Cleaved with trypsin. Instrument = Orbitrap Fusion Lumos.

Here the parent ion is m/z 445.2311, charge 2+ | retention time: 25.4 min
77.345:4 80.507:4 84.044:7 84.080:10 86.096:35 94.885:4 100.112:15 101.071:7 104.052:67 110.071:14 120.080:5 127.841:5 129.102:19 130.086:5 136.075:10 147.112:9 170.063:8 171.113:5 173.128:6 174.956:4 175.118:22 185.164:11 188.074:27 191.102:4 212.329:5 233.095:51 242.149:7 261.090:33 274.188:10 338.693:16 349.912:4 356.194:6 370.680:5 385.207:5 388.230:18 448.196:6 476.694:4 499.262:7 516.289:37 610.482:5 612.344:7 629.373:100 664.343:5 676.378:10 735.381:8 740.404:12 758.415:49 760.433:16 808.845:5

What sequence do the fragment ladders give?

The precursor's neutral mass is 888.448 Da, given m/z 445.2311 and charge 2+.

We read the y series from the C-terminus, starting from water plus a proton (19.018):
y1 175.118: +156.100 = R
y2 274.188: +99.070 = V
y3 388.230: +114.042 = N
y4 516.289: +128.059 = Q
y5 629.373: +113.084 = L/I
y6 758.415: +129.042 = E
Last y ion to MH+: 131.04 = M

Result: MELQNVR, 888.449 Da (calculated). The ladders do not distinguish L from I.

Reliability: confident, 99%
Fragment ions:
84.044  immonium E-18
86.096  immonium L/I
101.071  immonium Q
104.052  immonium M
175.118  y1
233.095  a2
242.149  internal LQ
261.090  b2
274.188  y2
356.194  internal LQN
388.230  y3
499.262  y4-17
516.289  y4
612.344  y5-17
629.373  y5
740.404  y6-18
758.415  y6